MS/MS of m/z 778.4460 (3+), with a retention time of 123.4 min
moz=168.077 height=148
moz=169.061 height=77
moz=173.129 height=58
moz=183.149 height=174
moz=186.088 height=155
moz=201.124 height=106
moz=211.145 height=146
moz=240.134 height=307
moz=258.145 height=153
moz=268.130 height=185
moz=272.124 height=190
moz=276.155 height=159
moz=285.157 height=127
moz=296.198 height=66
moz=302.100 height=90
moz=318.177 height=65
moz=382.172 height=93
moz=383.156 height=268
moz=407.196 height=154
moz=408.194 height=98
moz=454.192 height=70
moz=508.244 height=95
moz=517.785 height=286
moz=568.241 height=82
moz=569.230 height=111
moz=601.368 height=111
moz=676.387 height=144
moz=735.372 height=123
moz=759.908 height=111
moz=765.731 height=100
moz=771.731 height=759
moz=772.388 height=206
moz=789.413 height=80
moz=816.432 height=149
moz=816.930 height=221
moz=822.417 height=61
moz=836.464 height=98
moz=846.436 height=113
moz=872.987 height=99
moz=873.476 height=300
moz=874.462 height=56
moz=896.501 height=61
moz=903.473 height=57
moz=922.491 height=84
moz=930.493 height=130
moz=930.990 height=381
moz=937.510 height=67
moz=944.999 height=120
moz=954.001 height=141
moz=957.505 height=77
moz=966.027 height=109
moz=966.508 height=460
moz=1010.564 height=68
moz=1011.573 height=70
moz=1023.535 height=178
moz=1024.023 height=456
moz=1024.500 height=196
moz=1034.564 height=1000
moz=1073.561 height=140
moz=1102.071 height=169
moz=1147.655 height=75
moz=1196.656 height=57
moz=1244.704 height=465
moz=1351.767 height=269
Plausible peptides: {"GDVIQIVEKPPVGTWLGLLNGK": "60%"}
Peaks accounted for: 272.124: b3+; 318.177: y3+; 601.368: y6+; 676.387: y13++; 1351.767: y13+

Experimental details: The origin of the sample is Mus musculus. Proteins were subjected to digestion with trypsin. The mass spectrometer used was Orbitrap Exploris 480, with HCD as the fragmentation method.